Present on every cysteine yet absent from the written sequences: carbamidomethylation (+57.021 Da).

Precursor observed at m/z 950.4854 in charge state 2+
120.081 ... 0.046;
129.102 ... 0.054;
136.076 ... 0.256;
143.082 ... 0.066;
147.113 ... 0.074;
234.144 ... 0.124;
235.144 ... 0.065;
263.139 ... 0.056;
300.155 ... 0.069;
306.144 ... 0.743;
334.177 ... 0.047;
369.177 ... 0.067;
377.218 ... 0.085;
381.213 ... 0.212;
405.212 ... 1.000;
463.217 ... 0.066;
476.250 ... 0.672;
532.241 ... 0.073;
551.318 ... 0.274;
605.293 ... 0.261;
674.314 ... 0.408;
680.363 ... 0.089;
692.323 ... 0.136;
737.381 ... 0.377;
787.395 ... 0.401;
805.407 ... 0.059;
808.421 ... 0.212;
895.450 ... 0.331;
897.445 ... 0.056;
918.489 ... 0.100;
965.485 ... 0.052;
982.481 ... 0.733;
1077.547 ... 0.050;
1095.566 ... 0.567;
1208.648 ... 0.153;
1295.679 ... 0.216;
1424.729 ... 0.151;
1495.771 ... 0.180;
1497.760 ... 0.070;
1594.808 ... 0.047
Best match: [+43.0058]-VYVAESLISSAGEGLFSK
Confidence: confident
Close rivals: none
Theoretical neutral mass: 1898.9626 Da | Mass error: -3.3 ppm | Matched intensity: 96% | Bond coverage: 16 of 17 | Precursor neutral mass: 1898.956 Da
Labelled peaks:
120.081 ... 0.046 = imm(F);
129.102 ... 0.054 = y1-18;
136.076 ... 0.256 = imm(Y);
143.082 ... 0.066 = b1;
147.113 ... 0.074 = y1;
234.144 ... 0.124 = y2;
235.144 ... 0.065 = int(YV-28);
263.139 ... 0.056 = int(YV);
300.155 ... 0.069 = int(VAE);
306.144 ... 0.743 = b2;
334.177 ... 0.047 = int(YVA);
369.177 ... 0.067 = unknown;
377.218 ... 0.085 = a3;
381.213 ... 0.212 = y3;
405.212 ... 1.000 = b3;
463.217 ... 0.066 = int(YVAE);
476.250 ... 0.672 = b4;
532.241 ... 0.073 = unknown;
551.318 ... 0.274 = y5;
605.293 ... 0.261 = b5;
674.314 ... 0.408 = b6-18;
680.363 ... 0.089 = y6;
692.323 ... 0.136 = b6;
737.381 ... 0.377 = y7;
787.395 ... 0.401 = b7-18;
805.407 ... 0.059 = b7;
808.421 ... 0.212 = y8;
895.450 ... 0.331 = y9;
897.445 ... 0.056 = unknown;
918.489 ... 0.100 = b8;
965.485 ... 0.052 = unknown;
982.481 ... 0.733 = y10;
1077.547 ... 0.050 = y11-18;
1095.566 ... 0.567 = y11;
1208.648 ... 0.153 = y12;
1295.679 ... 0.216 = y13;
1424.729 ... 0.151 = y14;
1495.771 ... 0.180 = y15;
1497.760 ... 0.070 = unknown;
1594.808 ... 0.047 = unknown

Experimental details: The material is from Homo sapiens. Experimental condition: run type: fraction series; strain: HEK293; material: cells; fraction: 03. Protease: trypsin. Fragment ions were generated by HCD.